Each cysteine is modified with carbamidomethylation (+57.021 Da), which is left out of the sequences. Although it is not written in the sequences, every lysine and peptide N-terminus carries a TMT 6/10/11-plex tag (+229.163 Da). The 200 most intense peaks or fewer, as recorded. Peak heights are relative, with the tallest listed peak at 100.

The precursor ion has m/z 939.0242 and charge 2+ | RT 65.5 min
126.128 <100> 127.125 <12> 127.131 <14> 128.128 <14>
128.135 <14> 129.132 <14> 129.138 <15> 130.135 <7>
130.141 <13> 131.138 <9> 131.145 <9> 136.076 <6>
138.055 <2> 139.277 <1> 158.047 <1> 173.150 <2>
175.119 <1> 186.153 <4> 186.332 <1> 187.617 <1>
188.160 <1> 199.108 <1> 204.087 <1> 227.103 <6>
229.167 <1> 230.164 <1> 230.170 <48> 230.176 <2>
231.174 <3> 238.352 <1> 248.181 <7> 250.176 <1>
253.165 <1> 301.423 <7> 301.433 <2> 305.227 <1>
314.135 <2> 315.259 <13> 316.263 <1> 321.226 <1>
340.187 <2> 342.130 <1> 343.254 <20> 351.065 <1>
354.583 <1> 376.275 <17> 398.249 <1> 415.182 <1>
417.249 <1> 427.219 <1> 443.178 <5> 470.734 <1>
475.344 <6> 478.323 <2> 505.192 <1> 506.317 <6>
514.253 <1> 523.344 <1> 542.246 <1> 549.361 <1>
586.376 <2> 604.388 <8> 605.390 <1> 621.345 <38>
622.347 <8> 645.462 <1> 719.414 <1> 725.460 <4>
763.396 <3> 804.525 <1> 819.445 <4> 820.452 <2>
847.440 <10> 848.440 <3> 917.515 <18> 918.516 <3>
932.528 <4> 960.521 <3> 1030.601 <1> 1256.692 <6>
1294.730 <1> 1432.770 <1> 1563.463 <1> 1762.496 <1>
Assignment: IYDPEIPTDEVK
Assignment confidence: 99%
Other possibilities: none found
Modified residues: only the fixed ones | Monoisotopic mass: 1876.0235 Da | Cleavages seen: 9 of 11 | Precursor neutral mass: 1876.034 Da
Peak labels:
126.128: reporter
230.170: intact tag
621.345: b3
343.254: b1
917.515: y6
376.275: y1
129.138: reporter
128.128: reporter
128.135: reporter
127.131: reporter
129.132: reporter
315.259: a1
130.141: reporter
127.125: reporter
847.440: b5
131.138: reporter
131.145: reporter
622.347: b3 isotope
604.388: y3
130.135: reporter
1256.692: y9
136.076: Imm-Y
475.344: y2
227.103: PE internal
506.317: b2
443.178: PTDE internal
819.445: a5
932.528: a6
918.516: y6 isotope
231.174: intact tag isotope
848.440: b5 isotope
960.521: b6
478.323: a2
314.135: PTD internal
820.452: a5 isotope
586.376: y3-H2O
340.187: PEI internal
199.108: PT internal
1030.601: y7
719.414: y4
342.130: DPE internal
316.263: a1 isotope
542.246: PTDEV internal
605.390: y3 isotope
505.192: YDPE internal
427.219: IPTD internal

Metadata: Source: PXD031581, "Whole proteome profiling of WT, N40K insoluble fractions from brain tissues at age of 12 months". The sample originates from Mus musculus. Experimental condition: run type: fraction series; material: hippocampus; time: 12 months of age; extract: RIPA-insoluble fraction (8 M urea, 2% SDS); tmt mix: wild type and N40K transgenic; fraction: 32. Digestion protease: trypsin. Fragmentation: HCD; instrument: Q Exactive HF.